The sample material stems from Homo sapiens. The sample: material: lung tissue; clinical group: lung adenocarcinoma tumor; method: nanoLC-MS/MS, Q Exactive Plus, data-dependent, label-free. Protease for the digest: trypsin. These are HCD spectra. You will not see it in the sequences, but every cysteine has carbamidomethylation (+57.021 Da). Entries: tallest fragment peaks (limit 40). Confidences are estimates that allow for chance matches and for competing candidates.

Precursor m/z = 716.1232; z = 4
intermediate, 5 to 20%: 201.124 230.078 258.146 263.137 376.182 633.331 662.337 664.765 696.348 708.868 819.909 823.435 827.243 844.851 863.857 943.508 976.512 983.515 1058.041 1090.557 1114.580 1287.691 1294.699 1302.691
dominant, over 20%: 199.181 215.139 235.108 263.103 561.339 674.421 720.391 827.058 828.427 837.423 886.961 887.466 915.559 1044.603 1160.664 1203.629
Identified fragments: 662.337 [y5] | 976.512 [y7 +WK] | 1090.557 [y8 +N] | 1203.629 [y9 +L] | 1302.691 [y10 +V] | 708.868 [y11^2 +N] | 837.423 [y13^2 +EQ] | 886.961 [y14^2 +V] | 943.508 [y15^2 +L] | 1058.041 [y17^2 +DN] | 1114.580 [y18^2 +L] | 263.103 [b2 +DF] | 376.182 [b3 +L] | 633.331 [b6 +TGV] | 258.146 [y4-H2O^2] | 828.427 [y13-H2O^2] | 235.108 [a2] | 215.139 [int LT] | 230.078 [int DN] | 887.466 [y14^2 M+1]
What it could be:
#1 DFLTGVLDNLVEQNVLNWKEEEKK with an M+1 precursor 90%
Calculated monoisotopic mass: 2859.4654 Da
Explained intensity: 61%
Bonds covered: 13 of 23
Source protein: Caspase-4 (CASP4, P49662)
Protein positions: 20-43
Taxon: Homo sapiens
Measured neutral mass: 2860.464 Da (M+1 peak)
Residues whose order the peaks leave open: D1-F2, T4-V6, D8-N9, E12-Q13, W18-K19, E20-K24